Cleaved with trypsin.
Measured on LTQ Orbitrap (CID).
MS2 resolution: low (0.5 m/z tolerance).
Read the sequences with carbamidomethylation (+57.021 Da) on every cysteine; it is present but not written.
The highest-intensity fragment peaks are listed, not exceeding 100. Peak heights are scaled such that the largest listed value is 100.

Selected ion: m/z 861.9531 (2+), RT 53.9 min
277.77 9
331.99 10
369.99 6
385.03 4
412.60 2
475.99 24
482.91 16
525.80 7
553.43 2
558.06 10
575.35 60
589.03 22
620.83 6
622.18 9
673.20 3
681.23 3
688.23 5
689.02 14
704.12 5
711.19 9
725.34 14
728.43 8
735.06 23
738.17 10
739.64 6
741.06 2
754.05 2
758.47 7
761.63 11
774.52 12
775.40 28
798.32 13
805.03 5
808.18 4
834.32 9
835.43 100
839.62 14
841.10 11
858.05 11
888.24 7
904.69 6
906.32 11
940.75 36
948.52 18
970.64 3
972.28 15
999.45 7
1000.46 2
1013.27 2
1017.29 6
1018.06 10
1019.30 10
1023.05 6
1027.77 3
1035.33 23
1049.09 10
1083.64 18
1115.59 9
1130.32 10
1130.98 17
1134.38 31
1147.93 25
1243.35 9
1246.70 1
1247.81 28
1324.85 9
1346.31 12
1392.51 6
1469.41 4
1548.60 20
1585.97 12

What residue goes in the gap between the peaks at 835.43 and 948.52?
Gap of 113.09 observed, consistent with residue mass 113.08 for leucine or isoleucine (L/I).

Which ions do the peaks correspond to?
ion	m/z
b4	475.99
y5	575.35
b5	589.03
y6	688.23
b6	704.12
b7	775.40
y7	835.43
b8	888.24
y8	948.52
b9-H2O	1017.29
y9	1019.30
b9	1035.33
b10-H2O	1130.32
y10	1134.38
b12	1392.51
b14	1548.60

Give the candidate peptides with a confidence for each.
FNDVIDALM[+15.9949]IPFGVR
ID confidence: confident, 99%
Other possibilities: n/a

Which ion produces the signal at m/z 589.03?
m/z 589.03 is labelled b5, which refers to the first 5 residues (FNDVI), charge 1+.

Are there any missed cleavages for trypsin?
No missed sites.